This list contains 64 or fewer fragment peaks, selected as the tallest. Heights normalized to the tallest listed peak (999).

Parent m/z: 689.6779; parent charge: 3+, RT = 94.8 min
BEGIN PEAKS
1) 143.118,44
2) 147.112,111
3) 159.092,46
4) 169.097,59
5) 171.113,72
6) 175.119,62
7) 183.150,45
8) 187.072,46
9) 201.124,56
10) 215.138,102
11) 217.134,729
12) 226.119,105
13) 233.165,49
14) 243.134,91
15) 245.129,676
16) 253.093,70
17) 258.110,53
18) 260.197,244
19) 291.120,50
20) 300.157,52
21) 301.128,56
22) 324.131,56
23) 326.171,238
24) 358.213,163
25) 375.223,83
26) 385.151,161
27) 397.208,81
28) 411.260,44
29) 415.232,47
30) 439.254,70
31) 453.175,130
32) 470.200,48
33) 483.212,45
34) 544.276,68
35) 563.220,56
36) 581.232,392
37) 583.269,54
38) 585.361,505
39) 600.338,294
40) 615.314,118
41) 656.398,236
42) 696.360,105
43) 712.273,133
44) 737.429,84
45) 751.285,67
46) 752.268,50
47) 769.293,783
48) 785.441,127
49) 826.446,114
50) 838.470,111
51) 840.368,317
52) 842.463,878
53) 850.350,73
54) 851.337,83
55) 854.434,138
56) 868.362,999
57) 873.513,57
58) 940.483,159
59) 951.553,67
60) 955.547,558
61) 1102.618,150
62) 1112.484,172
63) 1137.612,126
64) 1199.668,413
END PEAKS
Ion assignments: y1 +K at 147.112; y2 +I at 260.197; y3 +D at 375.223; y5 +PL at 585.361; y6 +A at 656.398; y7 +E at 785.441; y8 +G at 842.463; y9 +L at 955.547; y10 +F at 1102.618; y11 +P at 1199.668; y11 2+ at 600.338; b2 +HD at 253.093; b3 +A at 324.131; b4 +E at 453.175; b5 +Q at 581.232; b5 2+ at 291.120; b6 +M at 712.273; b7 +G at 769.293; b7 2+ at 385.151; b8 +V at 868.362; b9 2+ +P at 483.212; b10 +F at 1112.484; b5-H2O at 563.220; b7-H2O at 751.285; b7-NH3 at 752.268; b8-H2O at 850.350; b8-NH3 at 851.337; a8 at 840.368; int LG-CO at 143.118; int AP at 169.097; int LG at 171.113; int DA at 187.072; int PF-CO at 217.134; int PF at 245.129; int EQ at 258.110; int LGE at 300.157; int PLD at 326.171; int PFL at 358.213; int APLD at 397.208; int PFLG at 415.232; int PLDI at 439.254; int PFLGE at 544.276; int PFLGEA at 615.314
Best candidate: HDAEQMGVPFLGEAPLDIK (high, 99%)
Mods: none | Monoisotopic mass: 2066.0143 Da | Intensity explained: 85% | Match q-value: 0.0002 | Neutral mass: 2066.012 Da | Residues whose order the peaks leave open: H1-D2, P15-L16

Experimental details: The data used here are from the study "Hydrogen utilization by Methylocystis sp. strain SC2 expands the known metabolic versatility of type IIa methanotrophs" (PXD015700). organism=Methylocystis hydrogenophila. Sample conditions: strain: SC2; material: cells. The sample was digested using trypsin. The instrument used was Q Exactive.